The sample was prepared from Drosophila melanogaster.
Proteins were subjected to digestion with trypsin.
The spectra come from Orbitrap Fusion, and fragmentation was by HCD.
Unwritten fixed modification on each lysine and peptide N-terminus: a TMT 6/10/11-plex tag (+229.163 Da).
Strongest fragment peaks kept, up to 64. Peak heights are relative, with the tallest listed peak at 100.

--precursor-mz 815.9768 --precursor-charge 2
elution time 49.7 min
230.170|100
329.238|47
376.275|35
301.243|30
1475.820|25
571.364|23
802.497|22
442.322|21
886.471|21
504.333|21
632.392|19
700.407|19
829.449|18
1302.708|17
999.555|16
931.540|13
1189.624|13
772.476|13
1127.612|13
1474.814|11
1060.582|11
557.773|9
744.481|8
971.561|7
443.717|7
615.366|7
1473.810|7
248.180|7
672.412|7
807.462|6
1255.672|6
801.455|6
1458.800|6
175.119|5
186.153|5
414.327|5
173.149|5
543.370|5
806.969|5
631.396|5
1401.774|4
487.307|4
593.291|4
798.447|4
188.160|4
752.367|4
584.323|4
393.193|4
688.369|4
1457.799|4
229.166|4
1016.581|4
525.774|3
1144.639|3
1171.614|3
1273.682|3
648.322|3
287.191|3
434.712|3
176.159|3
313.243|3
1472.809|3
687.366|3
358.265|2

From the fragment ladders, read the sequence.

The precursor at m/z 815.9768, charge 2+, has a neutral mass of 1629.939 Da.

y ladder (C-terminus first), start = water + proton (19.018):
y1 376.275: +357.257 = K(+229.16)
y2 504.333: +128.058 = Q
y3 632.392: +128.059 = Q
y5 802.497: +170.105 = a gap that fits A + V, or G + L/I (order open)
y6 931.540: +129.043 = E
y7 1060.582: +129.042 = E
y8 1189.624: +129.042 = E
y9 1302.708: +113.084 = L/I
Remainder from the last y ion to MH+: 328.24 = V with the terminal +229.16

The b series goes from the N-terminus, and its starting value is a proton (1.007):
b1 329.238: +328.231 = V with the terminal +229.16
b2 442.322: +113.084 = L/I
b3 571.364: +129.042 = E
b4 700.407: +129.043 = E
b5 829.449: +129.042 = E
b6 886.471: +57.022 = G
b7 999.555: +113.084 = L/I
b8 1127.612: +128.057 = Q
b9 1255.672: +128.060 = Q
From the last b ion to the whole peptide (MH+, less water): 357.26 = K(+229.16)

The peptide matched here is VIEEEGLQQK; its mass is calculated as 1629.934 Da. Telling L from I takes more than these masses.

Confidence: very high
Identified fragments: 376.275 -> y1, 504.333 -> y2, 632.392 -> y3, 802.497 -> y5, 931.540 -> y6, 1060.582 -> y7, 1189.624 -> y8, 1302.708 -> y9, 329.238 -> b1, 442.322 -> b2, 571.364 -> b3, 700.407 -> b4, 829.449 -> b5, 886.471 -> b6, 999.555 -> b7, 1127.612 -> b8, 1255.672 -> b9, 358.265 -> y1-H2O, 487.307 -> y2-NH3, 615.366 -> y3-NH3, 1171.614 -> y8-H2O, 301.243 -> a1, 414.327 -> a2, 543.370 -> a3, 672.412 -> a4, 801.455 -> a5, 971.561 -> a7, 806.969 -> parent-H2O²⁺, 807.462 -> parent-NH3²⁺, 230.170 -> whole tag